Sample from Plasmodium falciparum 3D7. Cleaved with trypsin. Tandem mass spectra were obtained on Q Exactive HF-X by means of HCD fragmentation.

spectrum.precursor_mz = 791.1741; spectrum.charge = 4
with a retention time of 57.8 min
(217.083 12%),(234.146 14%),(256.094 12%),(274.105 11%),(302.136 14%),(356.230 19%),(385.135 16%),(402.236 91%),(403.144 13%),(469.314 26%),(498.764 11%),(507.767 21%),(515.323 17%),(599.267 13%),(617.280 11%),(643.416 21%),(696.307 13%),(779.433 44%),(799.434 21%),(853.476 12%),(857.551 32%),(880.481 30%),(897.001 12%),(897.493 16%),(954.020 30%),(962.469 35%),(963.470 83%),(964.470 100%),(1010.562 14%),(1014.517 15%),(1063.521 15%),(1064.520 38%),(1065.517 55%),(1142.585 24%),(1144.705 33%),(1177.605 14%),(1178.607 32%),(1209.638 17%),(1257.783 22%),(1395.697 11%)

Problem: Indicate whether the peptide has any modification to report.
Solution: Nope.

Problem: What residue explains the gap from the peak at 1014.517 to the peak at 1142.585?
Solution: Subtraction gives 128.068, which matches the residue mass of glutamine (Q) (128.059).

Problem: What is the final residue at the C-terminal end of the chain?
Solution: K, lysine.

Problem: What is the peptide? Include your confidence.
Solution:
#1 KQVLSNENTQLNSNNGYLSTVTIKIPASK	99%

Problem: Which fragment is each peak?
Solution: 234.15 (y2), 402.24 (y4), 515.32 (y5), 643.42 (y6), 857.55 (y8), 1144.71 (y11), 1257.78 (y12), 853.48 (y16(2+)), 897.00 (y17(2+)), 954.02 (y18(2+)), 1010.56 (y19(2+)), 356.23 (b3), 469.31 (b4), 799.43 (b7), 1014.52 (b9), 507.77 (b9(2+)), 1142.59 (b10), 498.76 (b9-H2O(2+))

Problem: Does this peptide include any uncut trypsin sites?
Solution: Missed cleavage count: 2; located after K1 and K24.